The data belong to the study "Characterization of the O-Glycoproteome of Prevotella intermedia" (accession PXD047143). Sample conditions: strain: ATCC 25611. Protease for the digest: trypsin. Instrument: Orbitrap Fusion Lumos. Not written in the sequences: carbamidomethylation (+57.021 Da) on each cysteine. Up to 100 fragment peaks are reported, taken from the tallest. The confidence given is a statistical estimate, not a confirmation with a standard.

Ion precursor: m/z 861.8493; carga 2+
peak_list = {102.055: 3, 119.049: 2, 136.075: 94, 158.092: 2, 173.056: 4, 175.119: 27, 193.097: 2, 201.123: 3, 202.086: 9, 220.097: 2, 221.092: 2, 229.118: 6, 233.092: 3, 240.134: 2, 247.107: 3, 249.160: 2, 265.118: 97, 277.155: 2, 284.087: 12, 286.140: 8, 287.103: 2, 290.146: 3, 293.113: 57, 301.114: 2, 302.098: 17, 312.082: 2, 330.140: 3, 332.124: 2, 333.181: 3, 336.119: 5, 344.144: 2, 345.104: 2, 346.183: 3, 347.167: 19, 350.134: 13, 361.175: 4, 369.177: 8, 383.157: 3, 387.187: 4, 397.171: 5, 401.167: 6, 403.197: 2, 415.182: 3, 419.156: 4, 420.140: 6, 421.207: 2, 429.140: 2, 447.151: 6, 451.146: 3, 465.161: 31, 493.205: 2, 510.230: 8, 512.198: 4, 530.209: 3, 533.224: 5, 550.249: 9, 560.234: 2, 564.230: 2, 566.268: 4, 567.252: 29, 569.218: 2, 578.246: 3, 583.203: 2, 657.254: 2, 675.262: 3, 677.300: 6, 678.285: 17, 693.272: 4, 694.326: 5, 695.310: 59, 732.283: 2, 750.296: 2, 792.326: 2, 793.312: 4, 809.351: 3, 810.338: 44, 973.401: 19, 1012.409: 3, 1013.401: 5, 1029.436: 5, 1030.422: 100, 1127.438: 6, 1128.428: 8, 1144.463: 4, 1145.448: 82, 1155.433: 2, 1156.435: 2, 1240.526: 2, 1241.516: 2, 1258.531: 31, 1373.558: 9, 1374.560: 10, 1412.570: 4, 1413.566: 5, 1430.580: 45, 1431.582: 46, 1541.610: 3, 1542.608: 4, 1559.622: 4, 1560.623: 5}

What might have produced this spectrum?
1) YEGDLDGYDQGYGN(deam)R (prob. 99%)

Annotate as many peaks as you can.
1030.422  y9
265.118  a2
136.075  imm(Y)
1145.448  y10
695.310  y6
293.113  b2
1431.582  y13 M+1
1430.580  y13
810.338  y7
465.161  b4
1258.531  y11
567.252  y5
175.119  y1
347.167  y3
973.401  y8
302.098  internal-EGD
678.285  y6-17
350.134  b3
284.087  internal-EGD-18
1374.560  y12 M+1
1373.558  y12
550.249  a5
510.230  y4
286.140  internal-GDL
1128.428  y10-17
401.167  internal-GDLD
447.151  b4-18
1127.438  y10-18
229.118  internal-DL
1560.623  y14 M+1
336.119  internal-DGY
1413.566  y13-17
1013.401  y9-17
1412.570  y13-18
793.312  y7-17
1542.608  y14-17
1559.622  y14
173.056  internal-GD
693.272  b6
415.182  internal-EGDL
1012.409  y9-18
201.123  internal-DL-28
578.246  b5
102.055  imm(E)
1541.610  y14-18
675.262  b6-18
290.146  y2
330.140  y3-17
451.146  internal-DGYD
344.144  internal-DLD
792.326  y7-18
1241.516  y11-17
493.205  y4-17
732.283  b7-18
301.114  internal-DQG
221.092  internal-GY
1156.435  b10
750.296  b7
1240.526  y11-18
158.092  y1-17
193.097  internal-GY-28
560.234  b5-18
332.124  b3-18

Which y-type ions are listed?
y1, y2, y3, y4, y5, y6, y7, y8, y9, y10, y11, y12, y13 and y14.

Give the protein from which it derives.
Cell envelope biogenesis protein OmpA (CTI18_04755, A0A2G8IB58), residues 183 to 197; the same sequence is also encoded elsewhere (other genes: 1).

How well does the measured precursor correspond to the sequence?
Against the calculated m/z of 861.8475, the error is +2.0 ppm.

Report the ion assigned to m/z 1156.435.
m/z 1156.435 is identified as b10, representing the first 10 residues (YEGDLDGYDQ), charge 1+.